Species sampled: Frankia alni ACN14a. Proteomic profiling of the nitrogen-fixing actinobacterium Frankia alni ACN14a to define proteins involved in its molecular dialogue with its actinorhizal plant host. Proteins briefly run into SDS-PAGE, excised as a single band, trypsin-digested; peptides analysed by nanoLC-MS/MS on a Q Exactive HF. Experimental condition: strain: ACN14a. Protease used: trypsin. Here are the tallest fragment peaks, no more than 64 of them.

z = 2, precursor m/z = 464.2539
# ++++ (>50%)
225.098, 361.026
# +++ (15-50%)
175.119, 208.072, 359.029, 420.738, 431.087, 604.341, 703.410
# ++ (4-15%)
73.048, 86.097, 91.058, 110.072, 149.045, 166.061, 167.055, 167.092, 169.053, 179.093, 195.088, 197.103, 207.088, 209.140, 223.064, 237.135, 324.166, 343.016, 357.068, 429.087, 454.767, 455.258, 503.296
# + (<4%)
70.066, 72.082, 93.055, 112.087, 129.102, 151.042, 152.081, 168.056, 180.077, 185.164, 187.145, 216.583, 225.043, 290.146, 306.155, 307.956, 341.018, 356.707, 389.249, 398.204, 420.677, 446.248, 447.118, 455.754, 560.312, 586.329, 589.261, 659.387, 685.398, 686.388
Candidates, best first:
#1 SHVTNTIR, 99%
PTMs: none; Elemental formula: C38H66N14O13; Calculated monoisotopic mass: 926.4934 Da; Error: -0.1 ppm; Explained intensity: 46%; Cleavages seen: 6 of 7; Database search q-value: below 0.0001; Source protein: Chromosome partitioning protein parB (parB, Q0RAP2); Location: 194-201; Organism: Frankia alni
Matched peaks:
imm V	72.08
imm L/I	86.10
imm H	110.07
imm R-NH3	112.09
y1+	175.12
a2+	197.10
b2-H2O+	207.09
internal HV-CO	209.14
b2+	225.10
internal HV	237.14
b3-H2O+	306.16
b3+	324.17
y3+	389.25
y7++	420.74
y4+	503.30
y5-H2O+	586.33
y5+	604.34
y6-H2O+	685.40
y6-NH3+	686.39
y6+	703.41